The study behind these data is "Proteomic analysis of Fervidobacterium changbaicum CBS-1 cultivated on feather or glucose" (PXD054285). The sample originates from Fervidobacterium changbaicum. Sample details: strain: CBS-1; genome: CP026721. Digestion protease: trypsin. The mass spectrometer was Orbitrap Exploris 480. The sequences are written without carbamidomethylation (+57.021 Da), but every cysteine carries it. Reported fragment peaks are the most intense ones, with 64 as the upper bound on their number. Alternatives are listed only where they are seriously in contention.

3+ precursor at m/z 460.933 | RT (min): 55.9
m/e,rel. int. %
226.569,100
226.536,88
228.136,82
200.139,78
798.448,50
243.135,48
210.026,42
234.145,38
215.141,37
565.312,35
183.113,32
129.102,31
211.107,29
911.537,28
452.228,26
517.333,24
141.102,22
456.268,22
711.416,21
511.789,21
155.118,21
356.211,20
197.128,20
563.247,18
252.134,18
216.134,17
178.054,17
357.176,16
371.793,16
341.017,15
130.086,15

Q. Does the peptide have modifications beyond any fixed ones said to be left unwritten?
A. Negative.

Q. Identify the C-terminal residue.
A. K, lysine.

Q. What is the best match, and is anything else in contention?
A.
* INIEISGHGIISK | 99%

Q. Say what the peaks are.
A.
y2	234.145
y5	517.333
y7	711.416
y7^2	356.211
y8	798.448
y9	911.537
y9^2	456.268
b2	228.136
y1-H2O	129.102
y1-NH3	130.086
y2-H2O	216.134
y10-H2O^2	511.789
b2-NH3	211.107
a2	200.139
internal IE-CO	215.141
internal IE	243.135
internal NIE	357.176

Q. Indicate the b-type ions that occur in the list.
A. b2.

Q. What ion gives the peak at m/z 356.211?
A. m/z 356.211 is y7^2: the last 7 residues (GHGIISK), charge 2+.

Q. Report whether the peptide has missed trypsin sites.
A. No.

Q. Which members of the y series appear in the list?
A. y2, y5, y7, y8 and y9.